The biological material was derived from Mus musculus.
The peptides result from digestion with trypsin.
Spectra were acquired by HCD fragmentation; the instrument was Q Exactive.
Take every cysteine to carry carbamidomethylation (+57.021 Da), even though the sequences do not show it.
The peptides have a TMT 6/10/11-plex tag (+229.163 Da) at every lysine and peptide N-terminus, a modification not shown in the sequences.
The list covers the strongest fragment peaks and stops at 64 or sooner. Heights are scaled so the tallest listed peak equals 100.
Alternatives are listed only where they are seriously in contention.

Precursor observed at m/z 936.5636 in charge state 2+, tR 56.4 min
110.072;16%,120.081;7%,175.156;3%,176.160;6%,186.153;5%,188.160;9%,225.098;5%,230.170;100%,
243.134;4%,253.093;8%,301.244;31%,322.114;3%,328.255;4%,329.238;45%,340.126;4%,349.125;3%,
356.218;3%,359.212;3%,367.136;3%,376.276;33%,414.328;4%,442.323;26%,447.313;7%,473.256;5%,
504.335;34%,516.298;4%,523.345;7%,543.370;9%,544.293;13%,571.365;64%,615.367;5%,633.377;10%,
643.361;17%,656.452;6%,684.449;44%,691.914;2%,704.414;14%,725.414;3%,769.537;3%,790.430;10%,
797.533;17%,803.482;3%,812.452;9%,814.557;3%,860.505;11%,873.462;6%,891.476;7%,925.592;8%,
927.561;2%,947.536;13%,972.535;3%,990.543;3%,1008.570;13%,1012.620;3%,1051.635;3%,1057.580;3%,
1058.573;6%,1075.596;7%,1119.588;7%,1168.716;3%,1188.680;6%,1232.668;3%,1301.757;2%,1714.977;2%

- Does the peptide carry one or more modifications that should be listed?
  None.

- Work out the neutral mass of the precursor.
  The expression (m/z − 1.00728) × 2 evaluates to 1871.113 Da.

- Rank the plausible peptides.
  VLELIQSGVAEGAK (99%)

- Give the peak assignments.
  230.170 tag ion
243.134 int(LE)
301.244 a1
329.238 b1
356.218 int(LEL)
376.276 y1
414.328 a2
442.323 b2
447.313 y2
504.335 y3
543.370 a3
571.365 b3
615.367 y4-18
633.377 y4
656.452 a4
684.449 b4
704.414 y5
769.537 a5
797.533 b5
803.482 y6
860.505 y7
925.592 b6
927.561 parent-18^2+
947.536 y8
1012.620 b7
1051.635 b8-18
1057.580 y9-18
1058.573 y9-17
1075.596 y9
1168.716 b9
1188.680 y10
1301.757 y11